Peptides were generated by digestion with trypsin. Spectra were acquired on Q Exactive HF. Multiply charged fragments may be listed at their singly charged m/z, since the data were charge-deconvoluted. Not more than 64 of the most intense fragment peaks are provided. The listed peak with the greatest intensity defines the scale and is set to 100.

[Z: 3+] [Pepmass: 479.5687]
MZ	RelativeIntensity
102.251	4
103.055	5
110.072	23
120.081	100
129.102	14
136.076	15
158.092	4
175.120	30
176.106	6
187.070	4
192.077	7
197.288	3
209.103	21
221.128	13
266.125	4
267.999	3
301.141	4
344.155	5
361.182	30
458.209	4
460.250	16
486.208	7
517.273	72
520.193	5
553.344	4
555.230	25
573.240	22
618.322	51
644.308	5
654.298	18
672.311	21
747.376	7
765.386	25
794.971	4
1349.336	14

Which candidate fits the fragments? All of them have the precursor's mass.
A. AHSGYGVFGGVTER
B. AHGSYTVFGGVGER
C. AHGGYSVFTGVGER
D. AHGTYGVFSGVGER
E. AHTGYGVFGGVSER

Candidate C. Matched ions (b and y): 6 for A, 6 for B, 11 for C, 6 for D and 2 for E.

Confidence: 99%
Peak labels: 175.120 y1 +R | 361.182 y3 +GE | 460.250 y4 +V | 517.273 y5 +G | 618.322 y6 +T | 765.386 y7 +F | 209.103 b2 +AH | 266.125 b3 +G | 486.208 b5 +GY | 573.240 b6 +S | 672.311 b7 +V | 158.092 y1-NH3 | 344.155 y3-NH3 | 747.376 y7-H2O | 555.230 b6-H2O | 654.298 b7-H2O | 187.070 GE internal | 110.072 Imm-H | 120.081 Imm-F | 136.076 Imm-Y